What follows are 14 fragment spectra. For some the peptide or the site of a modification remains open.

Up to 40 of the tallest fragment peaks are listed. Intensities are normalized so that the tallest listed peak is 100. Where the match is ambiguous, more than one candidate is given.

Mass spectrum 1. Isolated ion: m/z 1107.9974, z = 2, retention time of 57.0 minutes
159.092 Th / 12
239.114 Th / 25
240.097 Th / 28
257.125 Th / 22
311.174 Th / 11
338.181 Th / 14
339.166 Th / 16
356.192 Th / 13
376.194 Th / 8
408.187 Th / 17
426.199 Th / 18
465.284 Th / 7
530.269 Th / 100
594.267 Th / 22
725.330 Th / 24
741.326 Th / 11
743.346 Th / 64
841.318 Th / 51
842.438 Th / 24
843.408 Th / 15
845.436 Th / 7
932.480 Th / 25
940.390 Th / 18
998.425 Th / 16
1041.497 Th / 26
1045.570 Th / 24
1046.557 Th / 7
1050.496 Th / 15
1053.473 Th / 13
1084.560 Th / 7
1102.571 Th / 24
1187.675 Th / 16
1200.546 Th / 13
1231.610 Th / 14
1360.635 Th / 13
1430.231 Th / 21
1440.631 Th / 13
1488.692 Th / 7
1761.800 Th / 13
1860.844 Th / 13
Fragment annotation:
m/z 376.194: y4
m/z 530.269: y6 +PG
m/z 841.318: y9 +GSS(+79.97)
m/z 940.390: y10 +V
m/z 1053.473: y11 +L
m/z 1200.546: y12 +F
m/z 257.125: b2 +QQ
m/z 356.192: b3 +V
m/z 743.346: y9-H3PO4
m/z 1102.571: y12-H3PO4
m/z 1231.610: y13-H3PO4
m/z 239.114: b2-H2O
m/z 240.097: b2-NH3
m/z 338.181: b3-H2O
m/z 339.166: b3-NH3
m/z 426.199: b4-NH3
m/z 741.326: b6-NH3
m/z 998.425: b8-NH3
m/z 159.092: imm. W
Shortlist:
* QQVSWEQEFLVGSS(+79.97)PGGSGR (high, 90%)
* QQVSWEQEFLVGS(+79.97)SPGGSGR (very low, 5%)
The site of the modification is ambiguous.
Modifications: phosphorylation on S14; Explained intensity: 59%; Protein: Spindlin interactor and repressor of chromatin-binding protein (SPINDOC, Q9BUA3)

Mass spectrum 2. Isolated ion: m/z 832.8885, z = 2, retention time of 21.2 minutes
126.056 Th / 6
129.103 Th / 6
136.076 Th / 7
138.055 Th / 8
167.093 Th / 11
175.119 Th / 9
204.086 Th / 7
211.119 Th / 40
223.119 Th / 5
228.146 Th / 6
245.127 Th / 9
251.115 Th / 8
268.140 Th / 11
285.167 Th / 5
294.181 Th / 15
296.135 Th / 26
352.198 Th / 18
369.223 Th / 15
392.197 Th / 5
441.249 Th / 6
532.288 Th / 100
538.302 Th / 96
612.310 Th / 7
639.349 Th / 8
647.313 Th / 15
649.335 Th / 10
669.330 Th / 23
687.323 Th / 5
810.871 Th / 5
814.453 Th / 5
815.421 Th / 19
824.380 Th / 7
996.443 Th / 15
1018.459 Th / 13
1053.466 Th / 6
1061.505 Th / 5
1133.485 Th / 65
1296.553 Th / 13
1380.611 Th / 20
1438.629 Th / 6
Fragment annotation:
m/z 175.119: y1 +R
m/z 369.223: y3 +PP
m/z 532.288: y4 +Y
m/z 647.313: y5 +D
m/z 996.443: y8 +SFD
m/z 1380.611: y12
m/z 285.167: b2 +(+57.02)-AR
m/z 669.330: b6
m/z 1018.459: b9 +SFD
m/z 1133.485: b10 +D
m/z 1296.553: b11 +Y
m/z 352.198: y3-NH3
m/z 268.140: b2-NH3
m/z 824.380: prec-NH3 2+
m/z 136.076: imm. Y
Shortlist:
* (+57.02)-ARPATDSFDDYPPR (very low, 30%)

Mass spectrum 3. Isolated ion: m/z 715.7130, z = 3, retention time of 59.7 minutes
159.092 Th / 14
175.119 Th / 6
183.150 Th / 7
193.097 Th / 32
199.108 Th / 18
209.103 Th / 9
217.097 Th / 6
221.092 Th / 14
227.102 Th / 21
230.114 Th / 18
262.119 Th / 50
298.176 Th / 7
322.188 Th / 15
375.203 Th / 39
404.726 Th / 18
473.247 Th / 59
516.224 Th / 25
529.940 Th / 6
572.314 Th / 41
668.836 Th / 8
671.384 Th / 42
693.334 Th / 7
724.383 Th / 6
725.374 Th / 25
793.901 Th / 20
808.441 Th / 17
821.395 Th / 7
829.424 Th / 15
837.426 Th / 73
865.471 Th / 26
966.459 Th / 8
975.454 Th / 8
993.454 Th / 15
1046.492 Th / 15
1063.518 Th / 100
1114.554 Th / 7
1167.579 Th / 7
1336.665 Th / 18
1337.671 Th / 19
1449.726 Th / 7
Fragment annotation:
m/z 175.119: y1 +R
m/z 473.247: y4 +PNS
m/z 572.314: y5 +V
m/z 671.384: y6 +V
m/z 808.441: y7 +H
m/z 404.726: y7 2+
m/z 865.471: y8 +G
m/z 1336.665: y12
m/z 668.836: y12 2+
m/z 725.374: y13 2+ +L
m/z 793.901: y14 2+ +H
m/z 829.424: y15 2+ +A
m/z 262.119: b2 +FN
m/z 375.203: b3 +L
m/z 1167.579: b10
m/z 1337.671: b12 +LG
m/z 209.103: int AH
m/z 322.188: int LAH
Shortlist:
* FNLLAHLAD(+57.02)DLGHVVPNSR (very low, 35%)
* FNLLAHLADD(+57.02)LGHVVPNSR (very low, 35%)
The site of the modification is ambiguous.

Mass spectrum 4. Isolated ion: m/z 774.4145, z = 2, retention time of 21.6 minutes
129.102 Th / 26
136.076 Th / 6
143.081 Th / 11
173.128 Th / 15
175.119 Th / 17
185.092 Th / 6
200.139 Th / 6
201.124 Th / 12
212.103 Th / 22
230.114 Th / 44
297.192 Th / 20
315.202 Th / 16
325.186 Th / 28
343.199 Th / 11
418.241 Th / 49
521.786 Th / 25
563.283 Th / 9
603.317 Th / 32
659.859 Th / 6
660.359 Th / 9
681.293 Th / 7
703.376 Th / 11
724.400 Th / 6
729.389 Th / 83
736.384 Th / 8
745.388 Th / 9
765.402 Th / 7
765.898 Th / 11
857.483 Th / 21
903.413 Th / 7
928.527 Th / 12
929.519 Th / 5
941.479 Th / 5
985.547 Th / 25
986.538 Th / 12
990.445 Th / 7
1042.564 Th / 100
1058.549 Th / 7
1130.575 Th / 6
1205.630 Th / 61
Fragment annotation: none made
Shortlist: unassigned

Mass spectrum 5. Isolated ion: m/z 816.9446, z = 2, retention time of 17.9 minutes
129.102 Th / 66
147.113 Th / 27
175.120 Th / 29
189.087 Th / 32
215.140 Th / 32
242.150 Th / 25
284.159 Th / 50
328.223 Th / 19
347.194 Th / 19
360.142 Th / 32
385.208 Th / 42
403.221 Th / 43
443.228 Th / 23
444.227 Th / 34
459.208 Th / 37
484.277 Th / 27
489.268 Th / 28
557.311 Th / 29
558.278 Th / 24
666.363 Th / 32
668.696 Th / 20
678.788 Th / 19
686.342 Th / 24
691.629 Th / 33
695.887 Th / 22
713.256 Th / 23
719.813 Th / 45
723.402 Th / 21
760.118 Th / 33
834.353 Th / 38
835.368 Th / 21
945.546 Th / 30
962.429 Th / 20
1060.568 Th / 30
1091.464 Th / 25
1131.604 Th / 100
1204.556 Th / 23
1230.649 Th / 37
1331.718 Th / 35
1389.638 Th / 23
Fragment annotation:
m/z 147.113: y1 +K
m/z 945.546: y7
m/z 1060.568: y8 +D
m/z 1131.604: y9 +A
m/z 1331.718: y11 +TV
m/z 666.363: y11 2+
m/z 189.087: b2 +TS
m/z 403.221: b4 +LT
m/z 129.102: y1-H2O
m/z 557.311: y4-H2O
m/z 686.342: y5-H2O
m/z 284.159: b3-H2O
m/z 385.208: b4-H2O
m/z 484.277: b5-H2O
m/z 215.140: int LT
Shortlist:
* TSLTVADKIEDQK(+57.02)K (very low, 25%)
* TSLTVADK(+57.02)IEDQKK (very low, 15%)
* TSLTVADKIED(+57.02)QKK (very low, 15%)
* TSLTVADKIE(+57.02)DQKK (very low, 15%)
The site of the modification is ambiguous.

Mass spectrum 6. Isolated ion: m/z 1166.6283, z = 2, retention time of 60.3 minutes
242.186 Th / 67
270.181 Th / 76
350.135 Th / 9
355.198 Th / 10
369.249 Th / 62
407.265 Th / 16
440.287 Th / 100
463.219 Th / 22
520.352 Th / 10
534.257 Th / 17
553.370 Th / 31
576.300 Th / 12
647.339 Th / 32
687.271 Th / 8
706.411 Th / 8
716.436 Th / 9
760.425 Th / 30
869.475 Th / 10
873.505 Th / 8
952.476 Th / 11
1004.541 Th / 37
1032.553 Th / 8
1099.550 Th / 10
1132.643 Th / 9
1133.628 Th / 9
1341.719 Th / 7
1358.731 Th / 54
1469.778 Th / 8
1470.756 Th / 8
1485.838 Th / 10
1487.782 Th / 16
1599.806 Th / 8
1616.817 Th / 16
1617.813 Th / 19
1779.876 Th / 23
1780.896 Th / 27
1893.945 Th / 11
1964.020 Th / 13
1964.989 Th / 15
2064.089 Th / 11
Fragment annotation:
m/z 407.265: y3 +FLK
m/z 706.411: y6 +ALD
m/z 1004.541: y9 +PNS
m/z 1132.643: y10 +K
m/z 1358.731: y12 +PE
m/z 1487.782: y13 +E
m/z 1616.817: y14 +E
m/z 1779.876: y15 +Y
m/z 270.181: b2 +(+57.02)-VL
m/z 369.249: b3 +V
m/z 440.287: b4 +A
m/z 553.370: b5 +L
m/z 716.436: b6 +Y
m/z 1470.756: y13-NH3
m/z 242.186: a2
m/z 355.198: int PEK
m/z 1617.813: y14 isotope
Shortlist:
* (+57.02)-VLVALYEEPEKPNSALDFLK (moderate, 75%)

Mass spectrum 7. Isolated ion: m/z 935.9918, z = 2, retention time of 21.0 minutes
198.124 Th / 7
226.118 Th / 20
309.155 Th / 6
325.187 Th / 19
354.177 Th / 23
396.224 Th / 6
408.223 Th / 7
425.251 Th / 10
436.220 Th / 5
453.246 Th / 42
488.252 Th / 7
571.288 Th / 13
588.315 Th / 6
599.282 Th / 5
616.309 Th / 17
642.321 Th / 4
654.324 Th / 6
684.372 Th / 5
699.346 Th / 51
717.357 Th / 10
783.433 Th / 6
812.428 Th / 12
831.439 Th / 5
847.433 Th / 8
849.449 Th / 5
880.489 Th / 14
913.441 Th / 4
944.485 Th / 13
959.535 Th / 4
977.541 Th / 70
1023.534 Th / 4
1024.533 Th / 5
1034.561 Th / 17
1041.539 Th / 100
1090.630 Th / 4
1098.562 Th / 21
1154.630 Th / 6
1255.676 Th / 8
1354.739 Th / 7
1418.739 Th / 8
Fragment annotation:
m/z 847.433: y7
m/z 944.485: y8 +P
m/z 1041.539: y9 +P
m/z 1154.630: y10 +I
m/z 1255.676: y11 +T
m/z 1418.739: y12 +Y
m/z 226.118: b2 +(+57.02)-AP
m/z 354.177: b3 +Q
m/z 453.246: b4 +V
m/z 616.309: b5 +Y
m/z 717.357: b6 +T
m/z 783.433: y7-CH4SO
m/z 880.489: y8-CH4SO
m/z 977.541: y9-CH4SO
m/z 1023.534: y9-H2O
m/z 1090.630: y10-CH4SO
m/z 1354.739: y12-CH4SO
m/z 436.220: b4-NH3
m/z 599.282: b5-NH3
m/z 699.346: b6-H2O
m/z 812.428: b7-H2O
m/z 198.124: a2
m/z 425.251: a4
m/z 588.315: a5
m/z 325.187: int PQV
m/z 488.252: int PQVY
m/z 1024.533: y9-H2O isotope
Shortlist:
* (+57.02)-APQVYTIPPPKEQM(+15.99)AK (moderate, 70%)

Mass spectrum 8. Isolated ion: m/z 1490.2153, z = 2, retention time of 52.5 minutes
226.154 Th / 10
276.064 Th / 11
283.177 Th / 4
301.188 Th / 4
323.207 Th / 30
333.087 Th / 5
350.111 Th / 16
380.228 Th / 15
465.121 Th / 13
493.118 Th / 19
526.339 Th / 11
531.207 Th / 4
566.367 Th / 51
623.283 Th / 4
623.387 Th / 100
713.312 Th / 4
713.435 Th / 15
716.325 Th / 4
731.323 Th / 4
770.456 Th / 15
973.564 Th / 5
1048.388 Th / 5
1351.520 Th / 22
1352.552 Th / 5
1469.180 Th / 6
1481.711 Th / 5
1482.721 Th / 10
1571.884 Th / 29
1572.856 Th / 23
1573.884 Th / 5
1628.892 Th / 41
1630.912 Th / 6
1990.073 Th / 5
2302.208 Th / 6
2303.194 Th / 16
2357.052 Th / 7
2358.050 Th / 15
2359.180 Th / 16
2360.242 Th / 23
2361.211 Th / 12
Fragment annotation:
m/z 526.339: y4
m/z 623.387: y5 +P
m/z 770.456: y6 +F
m/z 1628.892: y14
m/z 2359.180: y20
m/z 276.064: b2 +DC(+57.02)
m/z 333.087: b3 +G
m/z 493.118: b4 +C(+57.02)
m/z 1351.520: b11
m/z 2357.052: b20
m/z 226.154: y2-H2O
m/z 465.121: a4
m/z 1481.711: prec-NH3 2+
m/z 283.177: int PK(+57.02)
m/z 380.228: int PPK(+57.02)
m/z 531.207: int PC(+57.02)IC(+57.02)
m/z 731.323: int PC(+57.02)IC(+57.02)TV
m/z 2358.050: b20 isotope
Shortlist:
* DC(+57.02)GC(+57.02)KPC(+57.02)IC(+57.02)TVPEVSSVFIFPPK(+57.02)PK (very low, 35%)

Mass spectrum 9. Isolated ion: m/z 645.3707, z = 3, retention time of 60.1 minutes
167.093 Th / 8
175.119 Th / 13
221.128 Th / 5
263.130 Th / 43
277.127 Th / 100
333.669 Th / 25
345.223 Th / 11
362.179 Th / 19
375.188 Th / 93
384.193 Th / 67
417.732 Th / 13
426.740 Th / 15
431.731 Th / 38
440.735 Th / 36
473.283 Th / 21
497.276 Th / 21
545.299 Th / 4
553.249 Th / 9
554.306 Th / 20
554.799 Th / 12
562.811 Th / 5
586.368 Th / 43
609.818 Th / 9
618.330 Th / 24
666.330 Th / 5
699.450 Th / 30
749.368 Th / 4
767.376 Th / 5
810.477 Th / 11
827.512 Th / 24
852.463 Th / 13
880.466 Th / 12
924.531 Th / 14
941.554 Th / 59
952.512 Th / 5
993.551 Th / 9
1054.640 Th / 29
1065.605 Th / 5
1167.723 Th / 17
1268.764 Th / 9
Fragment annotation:
m/z 175.119: y1 +R
m/z 345.223: y3 +GL
m/z 473.283: y4 +Q
m/z 586.368: y5 +L
m/z 699.450: y6 +L
m/z 827.512: y7 +Q
m/z 941.554: y8 +N
m/z 1054.640: y9 +L
m/z 1167.723: y10 +L
m/z 1268.764: y11 +T
m/z 553.249: b4
m/z 277.127: b4 2+
m/z 666.330: b5 +L
m/z 333.669: b5 2+
m/z 767.376: b6 +T
m/z 384.193: b6 2+
m/z 880.466: b7 +L
m/z 440.735: b7 2+
m/z 993.551: b8 +L
m/z 497.276: b8 2+
m/z 554.306: b9 2+ +N
m/z 618.330: b10 2+ +Q
m/z 810.477: y7-NH3
m/z 924.531: y8-NH3
m/z 749.368: b6-H2O
m/z 375.188: b6-H2O 2+
m/z 431.731: b7-H2O 2+
m/z 545.299: b9-H2O 2+
m/z 609.818: b10-NH3 2+
Shortlist:
* RDSH(+57.02)LTLLNQLLQGLR (very low, 35%)
* (+57.02)-RDSHLTLLNQLLQGLR (very low, 20%)
* RD(+57.02)SHLTLLNQLLQGLR (very low, 15%)
The site of the modification is ambiguous.

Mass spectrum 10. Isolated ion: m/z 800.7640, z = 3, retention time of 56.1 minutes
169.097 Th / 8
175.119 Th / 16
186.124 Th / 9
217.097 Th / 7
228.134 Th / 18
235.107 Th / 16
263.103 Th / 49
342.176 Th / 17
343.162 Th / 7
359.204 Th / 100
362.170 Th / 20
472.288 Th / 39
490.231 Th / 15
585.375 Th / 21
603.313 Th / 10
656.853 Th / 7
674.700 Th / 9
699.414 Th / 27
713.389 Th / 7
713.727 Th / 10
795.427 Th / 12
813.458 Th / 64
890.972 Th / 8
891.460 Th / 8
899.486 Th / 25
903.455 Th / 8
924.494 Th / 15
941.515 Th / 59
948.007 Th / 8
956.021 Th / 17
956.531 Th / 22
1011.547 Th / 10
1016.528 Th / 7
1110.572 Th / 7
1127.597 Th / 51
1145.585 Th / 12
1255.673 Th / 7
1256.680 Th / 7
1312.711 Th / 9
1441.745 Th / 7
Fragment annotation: none made
Shortlist: not identified

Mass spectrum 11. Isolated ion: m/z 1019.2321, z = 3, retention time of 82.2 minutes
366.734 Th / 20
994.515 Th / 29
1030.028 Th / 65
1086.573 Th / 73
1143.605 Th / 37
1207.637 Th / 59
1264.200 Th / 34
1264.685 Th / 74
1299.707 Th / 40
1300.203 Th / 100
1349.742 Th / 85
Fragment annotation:
m/z 994.515: y17 2+
m/z 1030.028: y18 2+ +A
m/z 1086.573: y19 2+ +L
m/z 1207.637: y21 2+ +EL
m/z 1264.200: y22 2+ +L
m/z 1299.707: y23 2+ +A
m/z 1300.203: y23 2+ isotope
Shortlist:
* DKLVALELLASNIIDAQNSRPIEDLFR selected as M+2 (low, 60%)

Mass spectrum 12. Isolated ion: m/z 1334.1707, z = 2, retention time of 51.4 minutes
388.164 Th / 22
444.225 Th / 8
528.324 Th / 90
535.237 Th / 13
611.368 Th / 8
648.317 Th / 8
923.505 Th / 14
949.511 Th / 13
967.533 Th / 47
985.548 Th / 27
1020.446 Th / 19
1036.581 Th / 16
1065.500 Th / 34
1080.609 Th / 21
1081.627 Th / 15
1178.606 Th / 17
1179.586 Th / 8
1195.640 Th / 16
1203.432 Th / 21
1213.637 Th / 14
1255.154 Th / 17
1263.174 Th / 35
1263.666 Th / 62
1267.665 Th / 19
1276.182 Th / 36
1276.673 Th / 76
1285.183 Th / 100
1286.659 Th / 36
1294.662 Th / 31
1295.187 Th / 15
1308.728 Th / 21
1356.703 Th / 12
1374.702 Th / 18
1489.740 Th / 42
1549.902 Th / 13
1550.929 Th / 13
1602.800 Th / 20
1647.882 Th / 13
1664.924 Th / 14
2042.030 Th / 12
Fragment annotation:
m/z 528.324: y4
m/z 1065.500: y9
m/z 1178.606: y10 +I
m/z 1647.882: y14
m/z 388.164: b3 +LNC(+57.02)
m/z 535.237: b4 +F
m/z 648.317: b5 +L
m/z 1020.446: b8 +EQD
m/z 1374.702: b11 +LKL
m/z 1489.740: b12 +D
m/z 1602.800: b13 +I
m/z 611.368: y5-H3PO4
m/z 967.533: y9-H3PO4
m/z 1080.609: y10-H3PO4
m/z 1195.640: y11-H3PO4
m/z 1308.728: y12-H3PO4
m/z 1549.902: y14-H3PO4
m/z 1664.924: y15-H3PO4
m/z 1356.703: b11-H2O
m/z 2042.030: b18-H3PO4
m/z 1285.183: prec-H3PO4 2+
Shortlist:
* LNC(+57.02)FLEQDLKLDIPTGTT(+79.97)PQRK (high, 95%)
Modifications: carbamidomethylation on C3 and phosphorylation on T18; Explained intensity: 54%; Protein: Kinesin-like protein KIF11 (KIF11, P52732)

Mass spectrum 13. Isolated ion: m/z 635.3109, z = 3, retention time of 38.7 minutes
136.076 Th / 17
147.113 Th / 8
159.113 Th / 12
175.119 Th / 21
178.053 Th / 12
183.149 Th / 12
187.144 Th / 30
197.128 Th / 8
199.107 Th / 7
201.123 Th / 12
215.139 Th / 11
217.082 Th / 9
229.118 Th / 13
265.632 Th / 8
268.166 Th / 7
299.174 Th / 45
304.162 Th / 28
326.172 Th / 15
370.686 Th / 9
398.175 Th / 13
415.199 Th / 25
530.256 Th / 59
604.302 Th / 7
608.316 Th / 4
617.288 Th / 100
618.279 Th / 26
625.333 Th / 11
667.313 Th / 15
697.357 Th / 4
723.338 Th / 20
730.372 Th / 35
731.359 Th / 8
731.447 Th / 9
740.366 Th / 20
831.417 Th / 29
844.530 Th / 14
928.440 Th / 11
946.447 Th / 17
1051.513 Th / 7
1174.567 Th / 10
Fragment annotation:
m/z 175.119: y1 +R
m/z 304.162: y2 +E
m/z 530.256: y4 +PE
m/z 265.632: y4 2+
m/z 831.417: y7 +TLS
m/z 946.447: y8 +D
m/z 730.372: b6
m/z 415.199: y3-H2O
m/z 928.440: y8-H2O
m/z 187.144: int TL-CO
m/z 197.128: int TL-H2O
m/z 201.123: int LS
m/z 215.139: int TL
m/z 217.082: int DT
m/z 229.118: int ID
m/z 326.172: int PID
Shortlist:
* (+57.02)-M(+15.99)LAMPIDLDTLSPEER (low, 55%)
* M(+15.99)LAM(+57.02)PIDLDTLSPEER (very low, 15%)
The site of the modification is ambiguous.

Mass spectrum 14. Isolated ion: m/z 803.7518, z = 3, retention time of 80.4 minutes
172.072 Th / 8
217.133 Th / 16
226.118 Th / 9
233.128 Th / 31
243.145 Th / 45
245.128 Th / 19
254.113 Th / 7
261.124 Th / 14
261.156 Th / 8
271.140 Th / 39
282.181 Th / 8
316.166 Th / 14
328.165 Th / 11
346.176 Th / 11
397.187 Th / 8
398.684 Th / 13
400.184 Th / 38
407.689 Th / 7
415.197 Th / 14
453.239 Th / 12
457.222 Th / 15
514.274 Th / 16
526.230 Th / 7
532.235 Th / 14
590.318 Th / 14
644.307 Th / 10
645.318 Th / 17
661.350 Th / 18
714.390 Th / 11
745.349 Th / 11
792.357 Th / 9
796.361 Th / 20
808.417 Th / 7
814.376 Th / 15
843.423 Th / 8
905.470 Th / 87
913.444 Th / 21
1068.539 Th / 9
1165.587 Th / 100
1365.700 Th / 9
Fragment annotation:
m/z 261.156: y2 +NK
m/z 590.318: y5 +SEI
m/z 661.350: y6 +A
m/z 808.417: y7 +F
m/z 905.470: y8 +P
m/z 453.239: y8 2+
m/z 1068.539: y9 +Y
m/z 1165.587: y10 +P
m/z 1365.700: y12 +SL
m/z 172.072: b1 +(+57.02)-N
m/z 271.140: b2 +V
m/z 400.184: b3 +E
m/z 644.307: b5 +PF
m/z 745.349: b6 +T
m/z 254.113: b2-NH3
m/z 814.376: b7-H2O
m/z 913.444: b8-H2O
m/z 243.145: a2
m/z 217.133: int PF-CO
m/z 233.128: int PY-CO
m/z 245.128: int PF
m/z 261.124: int PY
m/z 316.166: int PFA
m/z 328.165: int PFT-H2O
m/z 346.176: int PFT
Shortlist:
* (+57.02)-NVEPFTSVLSLPYPFASEINK (high, 90%)
Modifications: carbamidomethylation on the N-terminus; Explained intensity: 76%; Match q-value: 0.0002; Protein: Large ribosomal subunit protein uL1m (MRPL1, Q9BYD6)

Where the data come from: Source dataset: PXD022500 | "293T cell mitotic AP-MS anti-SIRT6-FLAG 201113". This one is from Homo sapiens. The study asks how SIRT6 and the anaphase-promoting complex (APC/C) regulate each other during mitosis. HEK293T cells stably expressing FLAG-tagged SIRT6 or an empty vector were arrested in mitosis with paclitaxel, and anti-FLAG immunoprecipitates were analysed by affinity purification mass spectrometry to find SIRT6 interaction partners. Recorded for this sample: strain: HEK293T; material: cells; treatment: paclitaxel (mitotic arrest); time: mitosis; medium: DMEM with 10% fetal bovine serum; extract: anti-FLAG immunoprecipitation, in-gel digest. Protease for the digest: trypsin. Precursors were fragmented using HCD; instrument: Q Exactive HF.